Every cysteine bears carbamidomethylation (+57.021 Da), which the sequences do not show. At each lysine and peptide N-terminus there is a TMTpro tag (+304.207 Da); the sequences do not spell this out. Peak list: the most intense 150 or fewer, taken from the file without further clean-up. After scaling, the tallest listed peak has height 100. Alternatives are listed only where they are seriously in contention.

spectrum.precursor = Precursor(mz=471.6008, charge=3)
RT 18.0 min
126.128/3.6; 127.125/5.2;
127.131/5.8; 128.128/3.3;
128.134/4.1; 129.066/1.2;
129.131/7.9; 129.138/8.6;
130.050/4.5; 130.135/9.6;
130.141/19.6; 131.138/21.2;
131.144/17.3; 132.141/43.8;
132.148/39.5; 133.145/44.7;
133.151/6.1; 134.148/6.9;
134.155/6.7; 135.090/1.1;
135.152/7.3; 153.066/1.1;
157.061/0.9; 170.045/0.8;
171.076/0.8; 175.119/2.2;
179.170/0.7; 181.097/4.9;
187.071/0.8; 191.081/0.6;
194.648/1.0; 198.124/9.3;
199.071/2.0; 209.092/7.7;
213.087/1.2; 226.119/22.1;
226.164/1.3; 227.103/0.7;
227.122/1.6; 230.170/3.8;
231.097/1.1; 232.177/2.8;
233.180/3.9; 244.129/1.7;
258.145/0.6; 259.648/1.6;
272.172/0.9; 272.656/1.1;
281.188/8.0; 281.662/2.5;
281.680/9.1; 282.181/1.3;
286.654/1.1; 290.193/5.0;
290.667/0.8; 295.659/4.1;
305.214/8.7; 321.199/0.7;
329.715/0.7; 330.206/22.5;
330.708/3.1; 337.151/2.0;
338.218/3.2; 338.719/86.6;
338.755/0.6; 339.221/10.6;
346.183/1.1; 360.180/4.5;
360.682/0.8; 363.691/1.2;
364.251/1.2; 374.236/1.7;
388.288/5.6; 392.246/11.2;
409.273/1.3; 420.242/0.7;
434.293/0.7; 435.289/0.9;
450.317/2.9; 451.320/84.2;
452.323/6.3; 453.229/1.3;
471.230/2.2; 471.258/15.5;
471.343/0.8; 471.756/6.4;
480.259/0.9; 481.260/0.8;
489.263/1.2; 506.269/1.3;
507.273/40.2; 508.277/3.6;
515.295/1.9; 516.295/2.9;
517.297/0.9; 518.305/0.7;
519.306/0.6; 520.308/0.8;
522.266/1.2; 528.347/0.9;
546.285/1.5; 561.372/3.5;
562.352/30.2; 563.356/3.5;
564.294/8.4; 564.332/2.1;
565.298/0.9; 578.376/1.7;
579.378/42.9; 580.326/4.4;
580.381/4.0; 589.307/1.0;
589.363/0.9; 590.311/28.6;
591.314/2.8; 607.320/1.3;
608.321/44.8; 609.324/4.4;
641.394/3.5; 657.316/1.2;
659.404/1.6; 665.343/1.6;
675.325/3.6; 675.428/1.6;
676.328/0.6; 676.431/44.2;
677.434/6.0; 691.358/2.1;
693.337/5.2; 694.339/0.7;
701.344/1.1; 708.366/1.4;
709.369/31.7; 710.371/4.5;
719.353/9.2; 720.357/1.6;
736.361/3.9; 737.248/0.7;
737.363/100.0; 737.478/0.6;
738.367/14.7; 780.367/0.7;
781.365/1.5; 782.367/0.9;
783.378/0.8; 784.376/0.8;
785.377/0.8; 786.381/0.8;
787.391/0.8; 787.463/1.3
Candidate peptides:
#1 SDTEPQK [confident, 99%]
Backbone bonds with an ion: 6 of 6
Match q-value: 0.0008
Protein: EH domain-binding protein 1 (Ehbp1, Q69ZW3)
Species: Mus musculus
Stretches of unproven order: none
Peak annotations: reporter = 126.128; reporter = 127.125; reporter = 127.131; reporter = 128.128; reporter = 128.134; reporter = 129.131; reporter = 129.138; reporter = 130.135; reporter = 130.141; reporter = 131.138; reporter = 131.144; reporter = 132.141; reporter = 132.148; reporter = 133.145; reporter = 133.151; reporter = 134.148; reporter = 134.155; reporter = 135.152; internal PQ-CO = 198.124; internal EP-H2O = 209.092; internal TE-H2O = 213.087; internal PQ = 226.119; y1++ = 226.164; internal EP = 227.103; internal PQ iso1 = 227.122; internal TE = 231.097; y2-NH3++ = 281.680; y2-NH3++ iso1 = 282.181; y2++ = 290.193; whole tag = 305.214; y3-NH3++ = 330.206; y3-NH3++ iso1 = 330.708; y3++ = 338.719; y3++ iso1 = 339.221; a1 = 364.251; b1 = 392.246; y1-NH3 = 434.293; y1 = 451.320; y1 iso1 = 452.323; b2-H2O = 489.263; b2 = 507.273; b2 iso1 = 508.277; y2-H2O = 561.372; y2-NH3 = 562.352; y2-NH3 iso1 = 563.356; y2 = 579.378; a3 = 580.326; y2 iso1 = 580.381; b3-H2O = 590.311; b3-H2O iso1 = 591.314; b3 = 608.321; b3 iso1 = 609.324; y3-NH3 = 659.404; y3 = 676.431; y3 iso1 = 677.434; a4 = 709.369; a4 iso1 = 710.371; b4-H2O = 719.353; b4-H2O iso1 = 720.357; b4 = 737.363; b4 iso1 = 738.367; y4-H2O = 787.463

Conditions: The origin of the sample is Mus musculus. Recorded for this sample: extract: streptavidin-enriched biotinylated proteins; fraction: fraction 2. Peptides were produced with trypsin as the protease. The data were collected using HCD fragmentation.